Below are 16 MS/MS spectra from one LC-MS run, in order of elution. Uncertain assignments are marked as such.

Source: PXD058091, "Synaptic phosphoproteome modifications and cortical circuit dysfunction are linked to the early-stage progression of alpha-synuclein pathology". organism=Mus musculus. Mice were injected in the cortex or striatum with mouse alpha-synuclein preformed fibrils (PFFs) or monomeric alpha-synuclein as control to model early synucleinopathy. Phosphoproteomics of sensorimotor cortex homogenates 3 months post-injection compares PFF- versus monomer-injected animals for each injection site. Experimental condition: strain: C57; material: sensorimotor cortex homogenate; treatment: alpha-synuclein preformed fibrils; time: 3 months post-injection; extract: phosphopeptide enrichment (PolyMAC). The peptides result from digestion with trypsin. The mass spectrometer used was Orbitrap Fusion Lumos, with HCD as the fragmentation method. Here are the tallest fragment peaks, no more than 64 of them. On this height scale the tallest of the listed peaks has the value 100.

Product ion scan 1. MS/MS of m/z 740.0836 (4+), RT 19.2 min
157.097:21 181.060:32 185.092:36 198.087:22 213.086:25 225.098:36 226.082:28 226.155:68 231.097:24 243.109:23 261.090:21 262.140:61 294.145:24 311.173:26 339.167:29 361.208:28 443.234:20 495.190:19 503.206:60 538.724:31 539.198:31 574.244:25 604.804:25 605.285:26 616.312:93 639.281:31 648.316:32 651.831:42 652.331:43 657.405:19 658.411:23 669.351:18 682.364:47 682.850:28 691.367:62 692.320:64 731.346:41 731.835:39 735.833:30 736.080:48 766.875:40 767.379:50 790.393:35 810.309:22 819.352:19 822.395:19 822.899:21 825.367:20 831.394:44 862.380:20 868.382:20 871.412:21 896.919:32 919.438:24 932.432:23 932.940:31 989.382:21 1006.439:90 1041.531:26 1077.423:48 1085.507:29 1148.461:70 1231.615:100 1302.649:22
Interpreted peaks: 262.140: y2, 361.208: y3, 790.393: y7, 919.438: y8, 1231.615: y11, 616.312: y11 2+, 1302.649: y12, 651.831: y12 2+, 766.875: y14 2+, 831.394: y15 2+, 896.919: y16 2+, 932.432: y17 2+, 243.109: b2, 822.395: y15-H2O 2+, 225.098: b2-H2O, 226.082: b2-NH3, 339.167: b3-NH3, 503.206: b9-H2O 2+, 1077.423: b10-NH3, 538.724: b10-H2O 2+, 1148.461: b11-NH3, 574.244: b11-H2O 2+, 213.086: ET-H2O internal, 226.155: PK internal, 231.097: ET internal, 261.090: ME internal, 652.331: y12 2+ iso1, 767.379: y14 2+ iso1, 822.899: y15-H2O 2+ iso1, 932.940: y17 2+ iso1
First choice: QNLEGDHNDAAMETEAPKSEGKEDVDK [90%]

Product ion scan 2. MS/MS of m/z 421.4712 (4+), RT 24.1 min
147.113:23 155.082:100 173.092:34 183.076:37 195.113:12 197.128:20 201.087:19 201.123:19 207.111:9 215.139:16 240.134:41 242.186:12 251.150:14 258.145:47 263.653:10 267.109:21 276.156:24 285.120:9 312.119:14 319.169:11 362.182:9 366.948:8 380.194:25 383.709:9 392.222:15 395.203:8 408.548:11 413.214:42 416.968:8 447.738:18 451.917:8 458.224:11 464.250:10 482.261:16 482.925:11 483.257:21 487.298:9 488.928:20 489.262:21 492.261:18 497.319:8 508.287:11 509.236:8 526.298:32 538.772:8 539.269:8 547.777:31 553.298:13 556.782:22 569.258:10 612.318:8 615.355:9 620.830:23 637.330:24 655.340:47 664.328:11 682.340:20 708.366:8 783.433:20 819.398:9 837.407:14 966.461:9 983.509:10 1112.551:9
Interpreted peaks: 147.113: y1, 276.156: y2, 413.214: y3, 207.111: y3 2+, 526.298: y4, 263.653: y4 2+, 655.340: y5, 783.433: y6, 392.222: y6 2+, 983.509: y8, 492.261: y8 2+, 1112.551: y9, 556.782: y9 2+, 620.830: y10 2+, 451.917: y11 3+, 201.087: b2, 258.145: y2-H2O, 395.203: y3-H2O, 508.287: y4-H2O, 637.330: y5-H2O, 319.169: y5-H2O 2+, 383.709: y6-NH3 2+, 447.738: y7-H2O 2+, 483.257: y8-H2O 2+, 547.777: y9-H2O 2+, 612.318: y10-NH3 2+, 183.076: b2-H2O, 312.119: b3-H2O, 553.298: b5-H2O, 682.340: b6-H2O, 173.092: a2, 416.968: precursor-H2O 4+, 242.186: LK internal, 251.150: LH internal, 267.109: HE internal, 362.182: ELH-H2O internal, 380.194: ELH internal, 458.224: KEAE internal, 509.236: ELHE internal
First choice: EAELKEAEKELHEK [99%]

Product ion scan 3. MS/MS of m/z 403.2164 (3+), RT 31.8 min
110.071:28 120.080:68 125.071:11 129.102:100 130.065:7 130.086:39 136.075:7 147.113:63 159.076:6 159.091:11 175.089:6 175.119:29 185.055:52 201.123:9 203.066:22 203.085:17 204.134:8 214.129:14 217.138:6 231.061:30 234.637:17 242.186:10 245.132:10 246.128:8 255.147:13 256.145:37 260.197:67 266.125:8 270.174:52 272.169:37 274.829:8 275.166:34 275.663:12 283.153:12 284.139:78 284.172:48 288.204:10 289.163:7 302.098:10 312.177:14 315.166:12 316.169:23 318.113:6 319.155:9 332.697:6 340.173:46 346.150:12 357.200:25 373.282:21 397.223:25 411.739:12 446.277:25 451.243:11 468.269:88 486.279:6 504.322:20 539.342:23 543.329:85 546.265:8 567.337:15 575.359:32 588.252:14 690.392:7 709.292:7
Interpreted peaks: 147.113: y1, 260.197: y2, 446.277: y3, 543.329: y4, 272.169: y4 2+, 214.129: b2, 129.102: y1-H2O, 130.086: y1-NH3, 242.186: y2-H2O, 283.153: b3-H3PO4, 340.173: b4-H3PO4, 468.269: b5-H3PO4, 234.637: b5-H3PO4 2+, 567.337: b6-H3PO4, 284.172: b6-H3PO4 2+, 332.697: b7-H3PO4 2+, 397.223: PWL internal, 159.091: imm W
First choice: RGS(+79.97)GKVPWLK [99%]

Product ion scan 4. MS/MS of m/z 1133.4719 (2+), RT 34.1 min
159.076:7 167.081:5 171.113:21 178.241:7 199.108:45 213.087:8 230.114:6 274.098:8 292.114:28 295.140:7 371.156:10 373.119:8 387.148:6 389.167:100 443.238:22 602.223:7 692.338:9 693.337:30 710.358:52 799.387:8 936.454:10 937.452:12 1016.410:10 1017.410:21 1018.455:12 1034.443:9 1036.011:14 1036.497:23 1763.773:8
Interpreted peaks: 292.114: y3, 389.167: y4, 443.238: b4, 1034.443: b9, 274.098: y3-H2O, 371.156: y4-H2O, 710.358: b7-H3PO4, 936.454: b9-H3PO4, 1016.410: b9-H2O, 1017.410: b9-NH3, 159.076: SA internal, 171.113: PT-CO internal, 199.108: PT internal, 213.087: PD internal, 230.114: TQ internal, 373.119: PDC(+57.02) internal, 602.223: PDC(+57.02)TQ internal
First choice: QSARPST(+79.97)PEPDC(+57.02)TQLEPTGD [55%]; or QSARPS(+79.97)TPEPDC(+57.02)TQLEPTGD [35%]

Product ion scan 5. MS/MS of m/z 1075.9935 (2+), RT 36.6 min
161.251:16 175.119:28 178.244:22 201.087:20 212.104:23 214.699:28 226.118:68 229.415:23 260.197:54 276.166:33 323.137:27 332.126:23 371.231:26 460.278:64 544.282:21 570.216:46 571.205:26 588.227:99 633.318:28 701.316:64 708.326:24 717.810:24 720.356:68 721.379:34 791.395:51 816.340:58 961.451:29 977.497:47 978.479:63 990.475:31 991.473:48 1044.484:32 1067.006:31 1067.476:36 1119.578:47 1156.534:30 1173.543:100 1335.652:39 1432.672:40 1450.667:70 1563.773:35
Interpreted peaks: 260.197: y2, 460.278: y4, 720.356: y6, 791.395: y7, 991.473: y9, 1119.578: y10, 1335.652: y12, 1450.667: y13, 1563.773: y14, 588.227: b5, 701.316: b6, 816.340: b7, 371.231: y3-H2O, 1432.672: y13-H2O, 570.216: b5-H2O, 571.205: b5-NH3, 1067.006: precursor-H2O 2+, 1067.476: precursor-NH3 2+, 201.087: EA internal, 332.126: AME internal
First choice: DDNKDIDSEKEAAMEAEIK [99%]

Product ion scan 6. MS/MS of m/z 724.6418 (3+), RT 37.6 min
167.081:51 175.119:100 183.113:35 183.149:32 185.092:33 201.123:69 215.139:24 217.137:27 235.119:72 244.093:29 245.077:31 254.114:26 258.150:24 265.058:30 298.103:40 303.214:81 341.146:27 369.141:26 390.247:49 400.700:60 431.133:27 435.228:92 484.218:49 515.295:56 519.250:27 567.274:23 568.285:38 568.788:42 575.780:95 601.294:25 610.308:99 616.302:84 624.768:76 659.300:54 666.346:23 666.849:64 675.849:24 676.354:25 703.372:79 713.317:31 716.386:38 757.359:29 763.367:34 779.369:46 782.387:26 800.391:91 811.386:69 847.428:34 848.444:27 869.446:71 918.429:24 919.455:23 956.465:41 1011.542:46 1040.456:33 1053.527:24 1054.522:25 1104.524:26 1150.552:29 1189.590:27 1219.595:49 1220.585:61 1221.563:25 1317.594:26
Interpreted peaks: 175.119: y1, 303.214: y2, 390.247: y3, 703.372: y6, 484.218: y8 2+, 757.359: b8, 869.446: y8-H3PO4, 435.228: y8-H3PO4 2+, 1053.527: y10-H3PO4, 1317.594: y12-H3PO4, 659.300: y12-H3PO4 2+, 1054.522: y10-H3PO4 iso1
First choice: MGPSSSPIPS(+79.97)PSPS(+79.97)PTDSKR [85%]

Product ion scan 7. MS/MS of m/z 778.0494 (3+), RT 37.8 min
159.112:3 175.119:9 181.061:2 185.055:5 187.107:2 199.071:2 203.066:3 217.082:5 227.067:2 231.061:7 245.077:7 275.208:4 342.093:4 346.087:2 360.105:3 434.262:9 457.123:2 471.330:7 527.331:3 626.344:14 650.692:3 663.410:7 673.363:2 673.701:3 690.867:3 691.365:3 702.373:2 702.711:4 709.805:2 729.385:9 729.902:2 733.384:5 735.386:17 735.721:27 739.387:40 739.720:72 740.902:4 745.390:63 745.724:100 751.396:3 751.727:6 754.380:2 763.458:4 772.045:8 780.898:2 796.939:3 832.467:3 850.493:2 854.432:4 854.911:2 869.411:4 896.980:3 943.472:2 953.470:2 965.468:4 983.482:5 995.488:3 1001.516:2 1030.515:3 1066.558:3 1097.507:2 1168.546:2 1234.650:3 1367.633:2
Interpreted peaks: 175.119: y1, 527.331: y5, 434.262: y8 2+, 626.344: y12 2+, 690.867: y13 2+, 796.939: y15 2+, 832.467: y16 2+, 896.980: y17 2+, 217.082: b2, 763.458: y7-NH3, 850.493: y8-NH3, 1066.558: y10-NH3, 1234.650: y12-NH3, 199.071: b2-H2O, 854.432: b8-H3PO4, 983.482: b9-H3PO4, 1367.633: b13-H3PO4, 1030.515: b20-H3PO4 2+, 745.390: precursor-H3PO4 3+, 772.045: precursor-H2O 3+, 691.365: y13 2+ iso1, 745.724: precursor-H3PO4 3+ iso1
First choice: ESS(+79.97)REALVEPASESPRPALAR [65%]; or ES(+79.97)SREALVEPASESPRPALAR [25%]

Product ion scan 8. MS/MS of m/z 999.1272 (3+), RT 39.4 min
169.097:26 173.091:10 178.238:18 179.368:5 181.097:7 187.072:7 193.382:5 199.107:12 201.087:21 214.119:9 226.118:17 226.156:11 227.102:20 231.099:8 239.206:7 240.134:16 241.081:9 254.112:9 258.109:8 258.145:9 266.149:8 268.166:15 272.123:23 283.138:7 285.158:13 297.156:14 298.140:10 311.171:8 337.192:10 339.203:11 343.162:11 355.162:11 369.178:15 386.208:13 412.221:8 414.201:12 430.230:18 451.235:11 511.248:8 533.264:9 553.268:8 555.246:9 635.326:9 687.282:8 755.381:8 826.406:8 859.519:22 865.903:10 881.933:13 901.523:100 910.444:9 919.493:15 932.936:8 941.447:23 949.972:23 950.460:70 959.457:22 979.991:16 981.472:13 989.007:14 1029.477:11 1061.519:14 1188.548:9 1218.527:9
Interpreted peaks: 430.230: y4, 201.087: b2, 272.123: b3, 343.162: b4, 414.201: b5, 258.145: y2-H2O, 412.221: y4-H2O, 254.112: b3-H2O, 635.326: b8-H2O, 173.091: a2
First choice: AEAAAAPAVAPGPAQPGHVSPT(+79.97)PATTS(+79.97)PGEK [15%]; or AEAAAAPAVAPGPAQPGHVS(+79.97)PTPATTS(+79.97)PGEK [15%]; or AEAAAAPAVAPGPAQPGHVS(+79.97)PT(+79.97)PATTSPGEK [10%]

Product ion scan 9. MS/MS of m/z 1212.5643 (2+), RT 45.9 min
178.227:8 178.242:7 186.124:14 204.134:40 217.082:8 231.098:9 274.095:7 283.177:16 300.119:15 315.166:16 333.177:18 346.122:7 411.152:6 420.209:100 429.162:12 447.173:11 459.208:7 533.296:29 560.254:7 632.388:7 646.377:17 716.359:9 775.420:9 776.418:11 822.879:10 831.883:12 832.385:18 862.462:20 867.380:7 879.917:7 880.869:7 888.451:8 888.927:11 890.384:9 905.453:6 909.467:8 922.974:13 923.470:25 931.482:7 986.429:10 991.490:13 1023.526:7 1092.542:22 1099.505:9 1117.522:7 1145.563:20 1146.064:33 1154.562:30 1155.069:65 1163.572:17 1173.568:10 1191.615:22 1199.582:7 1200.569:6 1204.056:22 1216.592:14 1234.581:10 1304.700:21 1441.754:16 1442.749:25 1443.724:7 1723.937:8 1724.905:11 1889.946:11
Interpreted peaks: 204.134: y2, 333.177: y3, 420.209: y4, 533.296: y5, 646.377: y6, 775.420: y7, 991.490: y9, 1092.542: y10, 1191.615: y11, 1304.700: y12, 1441.754: y13, 1723.937: y16, 862.462: y16 2+, 217.082: b2, 447.173: b4, 186.124: y2-H2O, 315.166: y3-H2O, 776.418: y14-H2O 2+, 300.119: b3-H2O, 429.162: b4-H2O, 880.869: b16-H2O 2+, 1163.572: precursor-H3PO4 2+, 1204.056: precursor-NH3 2+, 231.098: TE internal, 283.177: PGK internal, 346.122: SEE internal, 459.208: SEEL internal, 632.388: PGKHLV internal, 1442.749: y13 iso1
First choice: ESTESS(+79.97)PGKHLVTSEELISEGK [80%]; or ESTES(+79.97)SPGKHLVTSEELISEGK [20%]

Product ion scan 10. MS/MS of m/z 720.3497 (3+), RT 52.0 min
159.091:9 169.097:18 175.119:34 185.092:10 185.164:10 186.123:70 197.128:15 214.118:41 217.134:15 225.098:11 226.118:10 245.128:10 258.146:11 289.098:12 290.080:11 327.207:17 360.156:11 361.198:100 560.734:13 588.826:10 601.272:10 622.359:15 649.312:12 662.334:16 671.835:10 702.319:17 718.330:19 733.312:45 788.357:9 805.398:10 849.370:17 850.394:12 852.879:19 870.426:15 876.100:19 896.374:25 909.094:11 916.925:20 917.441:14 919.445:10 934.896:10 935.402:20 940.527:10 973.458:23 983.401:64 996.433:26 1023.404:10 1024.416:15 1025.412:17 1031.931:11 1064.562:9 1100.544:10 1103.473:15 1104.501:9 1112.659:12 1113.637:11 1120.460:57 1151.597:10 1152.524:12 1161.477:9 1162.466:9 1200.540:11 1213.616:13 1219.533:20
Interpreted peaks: 175.119: y1, 361.198: y2, 733.312: y5, 896.374: y6, 983.401: y7, 1120.460: y8, 560.734: y8 2+, 1219.533: y9, 788.357: y12 2+, 852.879: y13 2+, 916.925: y14 2+, 973.458: y15 2+, 649.312: y15 3+, 214.118: b2, 327.207: b3, 940.527: b8, 588.826: b10 2+, 601.272: y9-H2O 2+, 186.123: a2, 225.098: HS internal, 258.146: KE internal, 159.091: imm W
First choice: NVLKEENIVHSYPC(+57.02)DWR [99%]
Further peaks fit a co-eluting peptide: EC(+57.02)PSDEC(+57.02)GAGVFMGSHFDR [z=3] - 290.080: b2, 718.330: y6, 849.370: y7, 996.433: y8, 1152.524: y10

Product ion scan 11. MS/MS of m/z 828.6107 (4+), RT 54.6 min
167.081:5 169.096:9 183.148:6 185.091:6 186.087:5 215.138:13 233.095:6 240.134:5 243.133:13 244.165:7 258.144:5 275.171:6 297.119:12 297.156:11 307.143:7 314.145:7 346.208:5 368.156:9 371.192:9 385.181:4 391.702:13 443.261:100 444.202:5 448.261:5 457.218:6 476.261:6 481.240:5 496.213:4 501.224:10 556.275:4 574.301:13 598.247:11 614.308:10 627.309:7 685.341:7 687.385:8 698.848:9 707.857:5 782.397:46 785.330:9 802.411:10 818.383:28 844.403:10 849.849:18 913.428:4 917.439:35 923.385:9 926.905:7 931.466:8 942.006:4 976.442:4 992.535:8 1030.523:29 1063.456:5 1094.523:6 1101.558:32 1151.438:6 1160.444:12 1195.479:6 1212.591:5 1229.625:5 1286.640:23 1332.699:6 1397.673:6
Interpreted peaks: 307.143: y2, 444.202: y3, 501.224: y4, 614.308: y5, 685.341: y6, 782.397: y7, 391.702: y7 2+, 992.535: y9, 976.442: b9, 785.330: b14 2+, 849.849: b15 2+, 923.385: b16 2+, 1160.444: b20 2+, 1151.438: b20-H2O 2+, 476.261: PAIGH internal
First choice: GPPQQHGHHSEFDDEFEDDDPLPAIGHC(+57.02)K [90%]

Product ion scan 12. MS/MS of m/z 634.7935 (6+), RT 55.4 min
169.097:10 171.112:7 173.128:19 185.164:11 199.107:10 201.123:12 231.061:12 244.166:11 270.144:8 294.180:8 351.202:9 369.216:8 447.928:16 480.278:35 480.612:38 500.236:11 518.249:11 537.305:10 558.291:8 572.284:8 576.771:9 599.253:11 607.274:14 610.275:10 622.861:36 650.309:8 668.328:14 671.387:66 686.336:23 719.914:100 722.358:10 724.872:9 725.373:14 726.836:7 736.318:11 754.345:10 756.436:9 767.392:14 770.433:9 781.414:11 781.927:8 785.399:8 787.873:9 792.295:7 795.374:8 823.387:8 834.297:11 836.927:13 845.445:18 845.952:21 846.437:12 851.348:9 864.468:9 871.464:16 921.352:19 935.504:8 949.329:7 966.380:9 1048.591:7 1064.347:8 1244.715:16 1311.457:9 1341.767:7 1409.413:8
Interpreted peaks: 864.468: y7, 935.504: y8, 1048.591: y9, 1244.715: y11, 622.861: y11 2+, 1341.767: y12, 671.387: y12 2+, 447.928: y12 3+, 719.914: y13 2+, 480.278: y13 3+, 770.433: y14 2+, 201.123: b2, 518.249: b5, 686.336: b7, 785.399: b8, 270.144: b3-H2O, 500.236: b5-H2O, 668.328: b7-H2O, 767.392: b8-H2O, 173.128: a2, 169.097: PA internal, 171.112: AV internal, 199.107: TP internal, 231.061: DD internal, 294.180: VPP internal, 369.216: TPAV internal, 480.612: y13 3+ iso1
First choice: TVSETPAVPPVS(+79.97)EDEDDDDDATPPPVIAPRPEHTK [80%]; or TVSETPAVPPVSEDEDDDDDAT(+79.97)PPPVIAPRPEHTK [10%]

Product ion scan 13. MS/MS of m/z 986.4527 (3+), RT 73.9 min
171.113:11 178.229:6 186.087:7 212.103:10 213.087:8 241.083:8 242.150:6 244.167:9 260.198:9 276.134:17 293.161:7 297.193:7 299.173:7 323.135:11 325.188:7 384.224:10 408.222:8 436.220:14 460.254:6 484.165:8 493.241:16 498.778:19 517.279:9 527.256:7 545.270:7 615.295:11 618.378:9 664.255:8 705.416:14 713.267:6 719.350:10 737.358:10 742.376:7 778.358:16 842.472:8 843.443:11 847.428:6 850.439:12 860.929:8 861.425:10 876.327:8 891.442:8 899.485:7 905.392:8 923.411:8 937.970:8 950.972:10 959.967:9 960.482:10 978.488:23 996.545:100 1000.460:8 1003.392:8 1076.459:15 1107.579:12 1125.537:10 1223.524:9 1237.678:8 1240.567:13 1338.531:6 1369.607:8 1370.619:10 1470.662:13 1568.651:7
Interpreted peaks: 260.198: y2, 618.378: y6, 705.416: y7, 842.472: y8, 899.485: y9, 996.545: y10, 498.778: y10 2+, 1237.678: y12, 171.113: b2, 299.173: b3, 923.411: b9, 1107.579: y11-NH3, 436.220: b5-NH3, 493.241: b6-NH3, 905.392: b9-H2O, 212.103: GPG internal, 325.188: GPGL internal
First choice: GLQGPGLGY(+79.97)PTSS(+79.97)TEDLQPGHSSASLIK [20%]; or GLQGPGLGY(+79.97)PTS(+79.97)STEDLQPGHSSASLIK [20%]; or GLQGPGLGY(+79.97)PTSST(+79.97)EDLQPGHSSASLIK [15%]; or GLQGPGLGY(+79.97)PT(+79.97)SSTEDLQPGHSSASLIK [10%]

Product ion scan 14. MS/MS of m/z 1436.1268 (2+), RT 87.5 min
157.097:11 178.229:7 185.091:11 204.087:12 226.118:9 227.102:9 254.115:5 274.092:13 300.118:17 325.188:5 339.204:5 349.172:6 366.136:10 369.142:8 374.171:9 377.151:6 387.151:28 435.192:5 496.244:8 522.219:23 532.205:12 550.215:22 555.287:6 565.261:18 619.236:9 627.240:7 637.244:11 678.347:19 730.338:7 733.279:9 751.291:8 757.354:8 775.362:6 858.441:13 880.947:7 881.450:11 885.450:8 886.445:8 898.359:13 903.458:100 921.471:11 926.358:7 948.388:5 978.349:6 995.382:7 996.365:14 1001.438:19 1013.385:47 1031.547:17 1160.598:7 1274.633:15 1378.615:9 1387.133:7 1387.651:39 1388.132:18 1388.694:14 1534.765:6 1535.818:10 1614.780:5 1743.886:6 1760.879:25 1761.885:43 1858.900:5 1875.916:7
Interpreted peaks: 349.172: y3, 496.244: y4, 1001.438: y8, 185.091: b2, 387.151: b4, 550.215: b5, 637.244: b6, 751.291: b7, 898.359: b8, 1013.385: b9, 565.261: y5-H3PO4, 678.347: y6-H3PO4, 903.458: y8-H3PO4, 1031.547: y9-H3PO4, 1160.598: y10-H3PO4, 1274.633: y11-H3PO4, 1760.879: y15-H3PO4, 880.947: y15-H3PO4 2+, 1875.916: y16-H3PO4, 254.115: b3-H2O, 369.142: b4-H2O, 532.205: b5-H2O, 619.236: b6-H2O, 733.279: b7-H2O, 995.382: b9-H2O, 996.365: b9-NH3, 157.097: a2, 522.219: a5, 1387.133: precursor-H3PO4 2+, 226.118: PQ internal, 227.102: PE internal, 300.118: PSD internal, 339.204: PQL internal, 374.171: PEF internal, 730.338: PEFLNE internal, 881.450: y15-H3PO4 2+ iso1, 1761.885: y15-H3PO4 iso1
First choice: SPSDYSNFDPEFLNEKPQLS(+79.97)FSDK [98%]

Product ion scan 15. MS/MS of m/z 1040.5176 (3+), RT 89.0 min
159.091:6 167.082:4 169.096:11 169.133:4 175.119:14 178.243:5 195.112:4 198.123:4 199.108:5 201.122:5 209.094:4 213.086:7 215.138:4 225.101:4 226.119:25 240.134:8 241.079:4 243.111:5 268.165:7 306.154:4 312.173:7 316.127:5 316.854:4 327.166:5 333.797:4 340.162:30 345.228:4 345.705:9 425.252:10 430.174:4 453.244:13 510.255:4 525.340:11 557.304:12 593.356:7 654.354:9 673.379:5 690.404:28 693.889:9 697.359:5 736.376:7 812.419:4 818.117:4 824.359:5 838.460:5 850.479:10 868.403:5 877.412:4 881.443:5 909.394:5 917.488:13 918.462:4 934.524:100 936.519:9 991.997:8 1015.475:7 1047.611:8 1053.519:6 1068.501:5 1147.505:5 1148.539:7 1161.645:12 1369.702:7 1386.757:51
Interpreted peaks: 175.119: y1, 312.173: y2, 593.356: y5, 690.404: y6, 345.705: y6 2+, 934.524: y8, 1047.611: y9, 1161.645: y10, 1386.757: y12, 693.889: y12 2+, 316.127: b2, 430.174: b3, 673.379: y6-NH3, 917.488: y8-NH3, 909.394: b8-H3PO4, 169.096: AP internal, 195.112: PP internal, 198.123: PQ-CO internal, 201.122: SL internal, 226.119: PQ internal, 240.134: APA internal, 243.111: NQ internal, 268.165: PAV internal, 327.166: PQT internal, 340.162: PQN internal, 453.244: PQNL internal, 159.091: imm W
First choice: WENQGS(+79.97)PQTSLSAPAVPQNLPFPPALHR [60%]; or WENQGSPQTSLS(+79.97)APAVPQNLPFPPALHR [15%]; or WENQGSPQTS(+79.97)LSAPAVPQNLPFPPALHR [10%]

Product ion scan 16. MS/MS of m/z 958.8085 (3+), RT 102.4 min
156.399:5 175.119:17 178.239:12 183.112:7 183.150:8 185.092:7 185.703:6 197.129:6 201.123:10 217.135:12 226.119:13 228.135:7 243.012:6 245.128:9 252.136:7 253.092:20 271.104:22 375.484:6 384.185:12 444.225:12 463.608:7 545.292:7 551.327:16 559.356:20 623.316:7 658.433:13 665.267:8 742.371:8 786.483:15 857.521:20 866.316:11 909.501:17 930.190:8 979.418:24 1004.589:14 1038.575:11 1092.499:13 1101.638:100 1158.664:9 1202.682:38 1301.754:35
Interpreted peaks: 175.119: y1, 559.356: y5, 786.483: y7, 857.521: y8, 1004.589: y9, 1101.638: y10, 551.327: y10 2+, 1202.682: y11, 1301.754: y12, 271.104: b3-H3PO4, 384.185: b4-H3PO4, 183.112: VT-H2O internal, 185.092: PS internal, 201.123: VT internal, 217.135: PF-CO internal, 228.135: QV internal, 245.128: PF internal, 444.225: PFAQ internal
First choice: NSS(+79.97)LPSEQHGDDLIVTPFAQVLASLR [40%]; or NS(+79.97)SLPSEQHGDDLIVTPFAQVLASLR [40%]; or NSSLPS(+79.97)EQHGDDLIVTPFAQVLASLR [10%]